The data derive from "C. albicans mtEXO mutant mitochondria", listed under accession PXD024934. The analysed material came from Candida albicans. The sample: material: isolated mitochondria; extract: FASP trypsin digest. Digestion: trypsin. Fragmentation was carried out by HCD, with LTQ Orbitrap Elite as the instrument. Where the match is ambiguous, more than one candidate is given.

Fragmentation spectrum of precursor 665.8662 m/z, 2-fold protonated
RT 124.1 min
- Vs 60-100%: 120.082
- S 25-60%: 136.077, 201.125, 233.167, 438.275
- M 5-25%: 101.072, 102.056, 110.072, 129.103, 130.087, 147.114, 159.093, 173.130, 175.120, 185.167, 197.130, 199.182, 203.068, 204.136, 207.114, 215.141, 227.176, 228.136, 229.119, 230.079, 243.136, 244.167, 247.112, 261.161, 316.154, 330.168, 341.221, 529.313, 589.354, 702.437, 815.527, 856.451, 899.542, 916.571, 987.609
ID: DNNATILLMGLR
Match probability: 0.99
Other contenders: none
Molecular formula: C56H99N17O18S
Calculated mass: 1329.7075 Da
Intensity explained: 18%
Bond coverage: 7 of 11
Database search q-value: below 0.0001
Species: Candida albicans
Peak identities: y1 at 175.120, b2 at 230.079, y5 at 589.354, y6 at 702.437, y7 at 815.527, y8-NH3 at 899.542, y8 at 916.571, y9 at 987.609